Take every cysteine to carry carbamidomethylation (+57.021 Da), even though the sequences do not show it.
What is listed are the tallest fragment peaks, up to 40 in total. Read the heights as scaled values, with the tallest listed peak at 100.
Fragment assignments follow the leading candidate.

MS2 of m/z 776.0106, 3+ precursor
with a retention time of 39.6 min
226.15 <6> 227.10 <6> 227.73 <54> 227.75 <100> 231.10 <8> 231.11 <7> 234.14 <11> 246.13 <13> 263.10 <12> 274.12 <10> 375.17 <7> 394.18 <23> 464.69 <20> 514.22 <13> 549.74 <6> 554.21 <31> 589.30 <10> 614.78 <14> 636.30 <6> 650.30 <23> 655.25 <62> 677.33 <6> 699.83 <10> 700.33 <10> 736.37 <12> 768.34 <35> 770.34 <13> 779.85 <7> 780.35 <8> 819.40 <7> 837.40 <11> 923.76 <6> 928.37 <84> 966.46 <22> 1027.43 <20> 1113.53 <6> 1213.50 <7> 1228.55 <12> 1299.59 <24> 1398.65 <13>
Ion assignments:
928.37 → y7
655.25 → y5
768.34 → y6
554.21 → y4
1299.59 → b11
650.30 → b11++
394.18 → y3
966.46 → b8
1027.43 → y8
464.69 → y7++
614.78 → b10++
770.34 → precursor-NH3+++
514.22 → y8++
246.13 → int(CL-CO)
1398.65 → b12
736.37 → b6
263.10 → int(FD)
1228.55 → b10
234.14 → y2
700.33 → b12++ isotope
699.83 → b12++
589.30 → b5
274.12 → int(CL)
231.10 → int(TE)
780.35 → b13++ isotope
1213.50 → y10
819.40 → b7-H2O
779.85 → b13++
375.17 → int(CLT)
226.15 → b2
549.74 → y9++
227.10 → int(PE)
1113.53 → b9
Peptide: KPESFFTEFDAVCLTCCSK
Estimated confidence: 99%
Modifications: only the fixed ones; Calculated monoisotopic mass: 2325.0116 Da; Error: -0.7 ppm; Explained intensity: 75%

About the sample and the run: Enzyme used for proteolysis: trypsin. Peptide fragmentation: HCD.